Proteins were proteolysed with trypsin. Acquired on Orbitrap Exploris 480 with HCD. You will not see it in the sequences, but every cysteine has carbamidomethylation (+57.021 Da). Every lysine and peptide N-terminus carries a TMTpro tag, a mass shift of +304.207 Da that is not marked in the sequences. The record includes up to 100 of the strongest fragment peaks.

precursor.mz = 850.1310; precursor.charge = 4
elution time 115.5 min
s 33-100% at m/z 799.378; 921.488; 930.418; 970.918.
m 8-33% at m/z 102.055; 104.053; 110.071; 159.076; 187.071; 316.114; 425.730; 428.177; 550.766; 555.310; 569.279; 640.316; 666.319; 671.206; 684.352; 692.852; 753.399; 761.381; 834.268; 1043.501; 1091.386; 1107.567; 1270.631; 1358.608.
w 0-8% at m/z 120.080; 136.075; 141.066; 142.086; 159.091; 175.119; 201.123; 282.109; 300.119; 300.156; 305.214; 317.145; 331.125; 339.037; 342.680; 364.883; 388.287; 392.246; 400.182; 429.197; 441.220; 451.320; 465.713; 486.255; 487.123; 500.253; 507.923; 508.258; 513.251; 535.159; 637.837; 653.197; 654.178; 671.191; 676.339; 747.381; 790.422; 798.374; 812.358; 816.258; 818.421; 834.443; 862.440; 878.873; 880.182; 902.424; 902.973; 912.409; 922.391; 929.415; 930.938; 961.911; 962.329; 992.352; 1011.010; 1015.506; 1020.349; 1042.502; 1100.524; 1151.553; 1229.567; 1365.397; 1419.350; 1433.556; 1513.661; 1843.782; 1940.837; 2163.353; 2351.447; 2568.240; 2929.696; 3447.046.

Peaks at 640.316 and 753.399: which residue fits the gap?
The distance between the peaks is 113.083, which fits the residue mass of leucine or isoleucine (L/I), 113.084.

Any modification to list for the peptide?
Yes, the peptide carries phosphorylation on Y15.

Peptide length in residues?
It contains 25 residues.

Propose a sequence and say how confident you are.
SYEDMIGEEVPSDQY[Phospho]YWAPLAQHER [98%]

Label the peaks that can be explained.
102.055: imm. E
104.053: imm. M
110.071: imm. H
136.075: imm. Y
159.076: int. GE-CO
159.091: imm. W
175.119: y1
187.071: int. GE
282.109: int. PSD-H2O
300.119: int. PSD
300.156: int. IGE
305.214: tag ion
316.114: int. GEE
331.125: int. SDQ
392.246: b1
425.730: y7²⁺
428.177: int. PSDQ
429.197: int. IGEE
441.220: y3
487.123: int. DQY[Phospho]
535.159: int. QY[Phospho]Y
555.310: b2
569.279: y4
640.316: y5
671.206: int. PSDQY[Phospho]
676.339: int. PLAQHE
684.352: b3
753.399: y6
799.378: b4
812.358: y12-H2O²⁺
834.268: int. PSDQY[Phospho]Y
878.873: y13²⁺
902.424: a5
912.409: b5-H2O
921.488: y8
922.391: y14²⁺
930.418: b5
961.911: y15-H2O²⁺
970.918: y15²⁺
1015.506: a6
1043.501: b6
1100.524: b7
1107.567: y9
1229.567: b8
1270.631: y10
1358.608: b9
1513.661: y11
1843.782: y14
1940.837: y15

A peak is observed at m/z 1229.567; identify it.
m/z 1229.567: b8, the first 8 residues (SYEDMIGE), charge 1+.